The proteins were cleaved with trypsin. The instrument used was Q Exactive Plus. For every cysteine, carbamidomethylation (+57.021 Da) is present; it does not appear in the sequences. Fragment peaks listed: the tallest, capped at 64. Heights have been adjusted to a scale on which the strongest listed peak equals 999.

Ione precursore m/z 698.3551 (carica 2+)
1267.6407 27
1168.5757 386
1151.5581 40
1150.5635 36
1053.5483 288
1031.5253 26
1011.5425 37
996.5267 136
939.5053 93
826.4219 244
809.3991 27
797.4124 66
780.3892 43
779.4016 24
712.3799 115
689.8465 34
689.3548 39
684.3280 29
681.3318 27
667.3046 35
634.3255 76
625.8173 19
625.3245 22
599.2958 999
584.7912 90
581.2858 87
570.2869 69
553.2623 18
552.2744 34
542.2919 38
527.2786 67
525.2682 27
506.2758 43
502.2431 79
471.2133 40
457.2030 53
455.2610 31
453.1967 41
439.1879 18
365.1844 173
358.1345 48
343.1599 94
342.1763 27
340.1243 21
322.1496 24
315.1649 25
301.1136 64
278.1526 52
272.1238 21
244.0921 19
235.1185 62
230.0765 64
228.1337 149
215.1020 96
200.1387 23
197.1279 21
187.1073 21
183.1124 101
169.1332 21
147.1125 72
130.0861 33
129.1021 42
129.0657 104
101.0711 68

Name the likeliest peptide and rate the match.
* GAVDGGLNIPHSMK - 99%

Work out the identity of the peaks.
101.07 -> a2+, 129.07 -> b2+, 129.10 -> y1-H2O+, 130.09 -> y1-NH3+, 147.11 -> y1+, 187.11 -> internal VD-CO, 200.14 -> a3+, 215.10 -> internal VD, 228.13 -> b3+, 230.08 -> internal DGG, 235.12 -> internal PH, 272.12 -> internal VDG, 278.15 -> y2+, 315.16 -> a4+, 322.15 -> internal PHS, 342.18 -> internal GGLN, 343.16 -> b4+, 365.18 -> y3+, 439.19 -> b6-H2O+, 457.20 -> b6+, 502.24 -> y4+, 527.28 -> y10++, 542.29 -> a7+, 552.27 -> b7-H2O+, 570.29 -> b7+, 581.29 -> y5-H2O+, 584.79 -> y11++, 599.30 -> y5+, 625.32 -> y12-H2O++, 625.82 -> y12-NH3++, 634.33 -> y12++, 667.30 -> b8-NH3+, 684.33 -> b8+, 689.35 -> precursor-H2O++, 689.85 -> precursor-NH3++, 712.38 -> y6+, 779.40 -> b9-H2O+, 780.39 -> b9-NH3+, 797.41 -> b9+, 809.40 -> y7-NH3+, 826.42 -> y7+, 939.51 -> y8+, 996.53 -> y9+, 1031.53 -> b11+, 1053.55 -> y10+, 1150.56 -> y11-H2O+, 1151.56 -> y11-NH3+, 1168.58 -> y11+, 1267.64 -> y12+

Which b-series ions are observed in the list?
b2, b3, b4, b6, b7, b8, b9 and b11.

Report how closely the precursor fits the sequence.
Since the calculated m/z is 698.3561, the error works out to -1.4 ppm.

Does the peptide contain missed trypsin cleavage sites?
No missed sites.

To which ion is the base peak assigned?
The peak at m/z 599.2958 belongs to y5+, i.e. the last 5 residues (PHSMK), charge 1+.